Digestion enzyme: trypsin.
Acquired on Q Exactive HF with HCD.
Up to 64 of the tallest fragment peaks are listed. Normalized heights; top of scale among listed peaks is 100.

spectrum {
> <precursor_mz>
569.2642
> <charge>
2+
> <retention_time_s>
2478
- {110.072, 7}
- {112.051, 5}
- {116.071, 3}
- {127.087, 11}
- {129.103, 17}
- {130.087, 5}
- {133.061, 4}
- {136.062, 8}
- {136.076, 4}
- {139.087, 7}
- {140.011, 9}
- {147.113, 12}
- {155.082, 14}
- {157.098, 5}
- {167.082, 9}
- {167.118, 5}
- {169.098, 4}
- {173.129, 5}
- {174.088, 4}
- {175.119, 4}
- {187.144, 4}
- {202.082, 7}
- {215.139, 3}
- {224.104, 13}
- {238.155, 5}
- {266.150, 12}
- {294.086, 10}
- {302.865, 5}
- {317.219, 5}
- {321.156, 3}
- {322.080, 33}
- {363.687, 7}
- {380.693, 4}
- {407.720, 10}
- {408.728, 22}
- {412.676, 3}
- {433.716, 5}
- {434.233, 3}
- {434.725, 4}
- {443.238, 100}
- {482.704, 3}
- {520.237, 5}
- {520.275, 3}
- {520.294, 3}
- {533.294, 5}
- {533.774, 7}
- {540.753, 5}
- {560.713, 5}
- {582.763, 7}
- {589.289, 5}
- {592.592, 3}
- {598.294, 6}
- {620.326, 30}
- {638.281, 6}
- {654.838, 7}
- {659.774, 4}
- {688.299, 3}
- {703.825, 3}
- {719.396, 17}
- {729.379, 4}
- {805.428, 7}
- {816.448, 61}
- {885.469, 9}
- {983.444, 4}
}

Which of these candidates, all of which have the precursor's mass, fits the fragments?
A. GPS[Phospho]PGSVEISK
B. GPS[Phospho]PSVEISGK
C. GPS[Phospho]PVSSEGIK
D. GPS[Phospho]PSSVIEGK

Result: C, GPS[Phospho]PVSSEGIK.

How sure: 0.99
Interpreted peaks:
* 443.238 = y9-H3PO4^2+
* 816.448 = y8
* 322.080 = b3
* 620.326 = y6
* 408.728 = y8^2+
* 719.396 = y7
* 129.103 = y1-H2O
* 155.082 = b2
* 224.104 = b3-H3PO4
* 147.113 = y1
* 127.087 = a2
* 294.086 = a3
* 885.469 = y9-H3PO4
* 540.753 = y10^2+
* 317.219 = y3
* 533.294 = y5
* 130.087 = y1-NH3
* 983.444 = y9
* 520.275 = prec-H3PO4^2+
* 321.156 = b4-H3PO4